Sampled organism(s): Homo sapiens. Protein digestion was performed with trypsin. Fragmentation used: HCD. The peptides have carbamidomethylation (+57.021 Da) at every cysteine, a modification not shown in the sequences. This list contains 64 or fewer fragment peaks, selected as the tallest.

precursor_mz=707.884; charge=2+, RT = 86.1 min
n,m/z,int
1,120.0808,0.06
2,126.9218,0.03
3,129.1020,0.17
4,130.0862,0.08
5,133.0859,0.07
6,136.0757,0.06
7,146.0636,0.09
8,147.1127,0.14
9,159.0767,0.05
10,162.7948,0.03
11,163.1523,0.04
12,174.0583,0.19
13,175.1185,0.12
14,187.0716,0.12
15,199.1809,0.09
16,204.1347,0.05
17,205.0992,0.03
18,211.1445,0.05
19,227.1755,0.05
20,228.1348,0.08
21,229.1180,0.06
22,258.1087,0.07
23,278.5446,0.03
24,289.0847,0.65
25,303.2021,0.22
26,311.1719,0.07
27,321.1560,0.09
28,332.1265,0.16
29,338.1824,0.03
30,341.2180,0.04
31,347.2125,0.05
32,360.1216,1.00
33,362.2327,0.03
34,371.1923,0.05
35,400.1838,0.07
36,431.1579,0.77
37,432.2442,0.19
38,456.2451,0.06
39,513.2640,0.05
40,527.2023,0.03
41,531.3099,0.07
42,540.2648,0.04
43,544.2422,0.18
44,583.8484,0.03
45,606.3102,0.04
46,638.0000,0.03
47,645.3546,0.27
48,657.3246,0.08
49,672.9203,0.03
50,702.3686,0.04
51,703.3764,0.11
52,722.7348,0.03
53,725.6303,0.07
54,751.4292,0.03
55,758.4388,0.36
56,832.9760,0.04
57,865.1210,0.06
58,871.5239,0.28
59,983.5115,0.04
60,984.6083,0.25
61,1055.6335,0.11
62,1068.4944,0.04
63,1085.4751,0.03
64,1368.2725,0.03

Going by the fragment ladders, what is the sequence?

With m/z 707.884 and charge 2+, the precursor has a neutral mass of 1413.753 Da.

y series read C-terminus first; origin at water plus a proton (19.018):
y1 147.1127: +128.0949 = K
y(n) 303.2021: +156.0894 = a gap that could be R, or G + V
y(n) 432.2442: +129.0421 = E
y(n) 531.3099: +99.0657 = V
y(n) 645.3546: +114.0447 = N
y(n) 758.4388: +113.0842 = L/I
y(n) 871.5239: +113.0851 = L/I
y(n) 984.6083: +113.0844 = L/I
y(n) 1055.6335: +71.0252 = A
MH+ - last y ion: 359.13 = an unassigned stretch

b series, reading in from the N-terminus, initial value a proton (1.007):
b1 174.0583: +173.0510 = M with the terminal +42.01
b2 289.0847: +115.0264 = D
b3 360.1216: +71.0369 = A
b4 431.1579: +71.0363 = A
b5 544.2422: +113.0843 = L/I
b6 657.3246: +113.0824 = L/I
b(n) 983.5115: +326.1869 = an unassigned stretch

Combined: [+42.0106]-MDAALLLNVE<gap 156.0894>K. These steps give only the mass of each gap. Any L could be I.

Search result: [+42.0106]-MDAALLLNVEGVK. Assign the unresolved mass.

GV weighs 156.090, for the gap of 156.0894.
Peptide mass: 1413.754 Da (calculated).

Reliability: 99%
Assigned peaks: 129.1020 is y1-H2O, 130.0862 is y1-NH3, 146.0636 is a1, 147.1127 is y1, 159.0767 is int DA-CO, 174.0583 is b1, 187.0716 is int DA, 199.1809 is int LL-CO, 227.1755 is int LL, 228.1348 is int LN, 229.1180 is int VE, 258.1087 is int DAA, 289.0847 is b2, 303.2021 is y3, 332.1265 is a3, 341.2180 is int LLN, 360.1216 is b3, 371.1923 is int DAAL, 400.1838 is int NVEG, 431.1579 is b4, 432.2442 is y4, 456.2451 is int LNVE, 531.3099 is y5, 544.2422 is b5, 645.3546 is y6, 657.3246 is b6, 758.4388 is y7, 871.5239 is y8, 983.5115 is b9, 984.6083 is y9, 1055.6335 is y10